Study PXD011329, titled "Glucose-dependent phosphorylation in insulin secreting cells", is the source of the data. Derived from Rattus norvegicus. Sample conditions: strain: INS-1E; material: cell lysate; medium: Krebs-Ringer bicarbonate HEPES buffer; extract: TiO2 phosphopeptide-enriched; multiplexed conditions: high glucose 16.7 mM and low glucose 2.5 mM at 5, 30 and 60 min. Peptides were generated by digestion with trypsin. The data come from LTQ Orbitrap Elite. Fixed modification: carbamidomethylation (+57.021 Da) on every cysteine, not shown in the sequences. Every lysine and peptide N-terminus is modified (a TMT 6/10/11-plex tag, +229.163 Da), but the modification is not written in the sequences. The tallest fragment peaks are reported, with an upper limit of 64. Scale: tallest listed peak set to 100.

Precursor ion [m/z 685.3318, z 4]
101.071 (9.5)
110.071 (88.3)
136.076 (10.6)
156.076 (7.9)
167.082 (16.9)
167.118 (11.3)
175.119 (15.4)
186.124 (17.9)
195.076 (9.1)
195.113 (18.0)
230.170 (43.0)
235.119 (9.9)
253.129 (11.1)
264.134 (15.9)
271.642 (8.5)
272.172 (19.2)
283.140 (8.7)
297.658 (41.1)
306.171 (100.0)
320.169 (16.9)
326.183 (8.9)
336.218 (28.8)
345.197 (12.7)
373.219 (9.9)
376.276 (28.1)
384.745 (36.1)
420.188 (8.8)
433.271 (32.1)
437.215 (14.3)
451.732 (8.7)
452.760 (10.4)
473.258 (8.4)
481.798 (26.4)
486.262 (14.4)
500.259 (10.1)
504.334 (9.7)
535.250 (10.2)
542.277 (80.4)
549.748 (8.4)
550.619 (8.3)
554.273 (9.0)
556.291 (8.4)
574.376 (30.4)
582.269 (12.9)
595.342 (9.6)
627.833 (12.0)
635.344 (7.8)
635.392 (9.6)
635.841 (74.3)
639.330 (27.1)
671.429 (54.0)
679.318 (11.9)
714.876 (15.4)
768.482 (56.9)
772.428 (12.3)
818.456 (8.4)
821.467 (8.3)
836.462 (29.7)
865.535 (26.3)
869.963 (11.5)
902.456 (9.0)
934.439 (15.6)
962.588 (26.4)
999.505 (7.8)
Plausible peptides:
1) DQS(+79.97)PPPS(+79.97)PPPSYHPPPPPTK - probable
Calculated monoisotopic mass: 2737.2960 Da; Precursor mass error: +0.8 ppm; Explained intensity: 52%; Protein: NHS like 3 (Nhsl3, A0A8I6B5N9); Neutral mass: 2737.298 Da; Residues the ladder does not order: S3-P8, P9-H13, P18-T19
Marked peaks:
110.071: H immonium
542.277: b3-H3PO4
768.482: y5
671.429: y4
230.170: tag ion
384.745: y5(2+)
433.271: y6(2+)
574.376: y3
336.218: y4(2+)
376.276: y1
639.330: b4-H3PO4
481.798: y7(2+)
962.588: y7
865.535: y6
195.113: int PP
582.269: int PPSYH
345.197: b1
772.428: y12(2+)
679.318: int PPPSYH
167.118: int PP-CO
136.076: Y immonium
235.119: int HP
101.071: Q immonium
473.258: b2